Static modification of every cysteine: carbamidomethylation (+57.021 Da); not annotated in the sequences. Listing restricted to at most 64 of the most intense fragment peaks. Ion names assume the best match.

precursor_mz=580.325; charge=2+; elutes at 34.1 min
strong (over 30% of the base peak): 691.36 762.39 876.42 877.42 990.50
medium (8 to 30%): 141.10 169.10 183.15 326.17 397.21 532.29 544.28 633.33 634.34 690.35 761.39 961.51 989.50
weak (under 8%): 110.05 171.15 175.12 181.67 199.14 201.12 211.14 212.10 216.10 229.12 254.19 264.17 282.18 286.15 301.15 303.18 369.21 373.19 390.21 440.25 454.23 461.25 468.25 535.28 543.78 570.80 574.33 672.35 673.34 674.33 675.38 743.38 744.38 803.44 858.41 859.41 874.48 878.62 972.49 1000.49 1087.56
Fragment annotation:
171.15: a2
175.12: y1
199.14: b2
468.25: b5-17
574.33: y5
675.38: y6
803.44: y7
874.48: y8
961.51: y9
Interpretation: VVSAQTAQTVR (fairly high, 90%)
Modified residues: none | Calculated monoisotopic mass: 1158.6357 Da | Share of listed intensity explained: 6% | Cleavages seen: 6 of 10 | Species: Mycobacterium tuberculosis | Observed mass: 1158.635 Da | Residues whose order the peaks leave open: A7-V10
Probable second peptide in the scan: APIDAGTAASQR (2+), giving b2 169.10, b3 282.18, y2 303.18, y3 390.21, b4 397.21, y4 461.25, y5 532.29, y6 633.33, y7 690.35, y8 761.39, y9 876.42, y10 989.50

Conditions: Organism: Mycobacterium tuberculosis H37Rv. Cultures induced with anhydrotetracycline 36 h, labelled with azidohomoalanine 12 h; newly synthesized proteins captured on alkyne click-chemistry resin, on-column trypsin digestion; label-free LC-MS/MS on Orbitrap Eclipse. Proteins were proteolysed with trypsin. Spectra from Orbitrap Eclipse.